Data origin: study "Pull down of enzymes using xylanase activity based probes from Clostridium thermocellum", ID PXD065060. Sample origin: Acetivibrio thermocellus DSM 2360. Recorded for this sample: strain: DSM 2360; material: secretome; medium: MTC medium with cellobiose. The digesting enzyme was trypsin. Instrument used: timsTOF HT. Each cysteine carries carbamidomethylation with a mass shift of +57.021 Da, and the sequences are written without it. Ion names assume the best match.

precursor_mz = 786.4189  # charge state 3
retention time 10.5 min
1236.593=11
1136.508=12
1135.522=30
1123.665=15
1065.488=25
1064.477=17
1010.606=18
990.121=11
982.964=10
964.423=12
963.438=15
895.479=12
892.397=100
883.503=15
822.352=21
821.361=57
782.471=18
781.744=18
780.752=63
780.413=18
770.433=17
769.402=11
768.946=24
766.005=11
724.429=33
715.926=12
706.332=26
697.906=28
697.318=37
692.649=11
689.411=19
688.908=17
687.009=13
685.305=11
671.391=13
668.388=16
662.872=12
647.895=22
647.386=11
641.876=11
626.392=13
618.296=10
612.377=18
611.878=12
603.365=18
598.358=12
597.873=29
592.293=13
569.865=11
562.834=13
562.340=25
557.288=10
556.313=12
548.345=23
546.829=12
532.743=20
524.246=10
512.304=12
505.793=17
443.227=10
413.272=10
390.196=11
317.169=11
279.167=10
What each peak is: 390.196 (y(3) +NEK); 592.293 (y(5) +TT); 706.332 (y(6) +N); 821.361 (y(7) +D); 892.397 (y(8) +A); 963.438 (y(9) +A); 1064.477 (y(10) +T); 532.743 (y(10)(2+)); 1135.522 (y(11) +A); 556.313 (b(5)); 782.471 (b(7) +II); 1010.606 (b(9) +VE); 505.793 (b(9)(2+)); 1123.665 (b(10) +L); 562.340 (b(10)(2+)); 611.878 (b(11)(2+) +V); 647.386 (b(12)(2+) +A); 697.906 (b(13)(2+) +T); 768.946 (b(15)(2+) +AA); 883.503 (b(17)(2+) +DN); 603.365 (b(11)-NH3(2+)); 688.908 (b(13)-H2O(2+)); 689.411 (b(13)-NH3(2+)); 724.429 (b(14)-H2O(2+)); 780.413 (precursor-H2O(3+)); 780.752 (precursor-NH3(3+)); 612.377 (b(11)(2+) iso1)
First choice: LKEQGIIVELVATAADNTTNEK
Match probability: 0.99
Next best: none found
Calculated monoisotopic mass: 2356.2486 Da | Share of listed intensity explained: 56% | Backbone bonds with an ion: 12 of 21 | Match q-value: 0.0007 | Observed mass: 2356.235 Da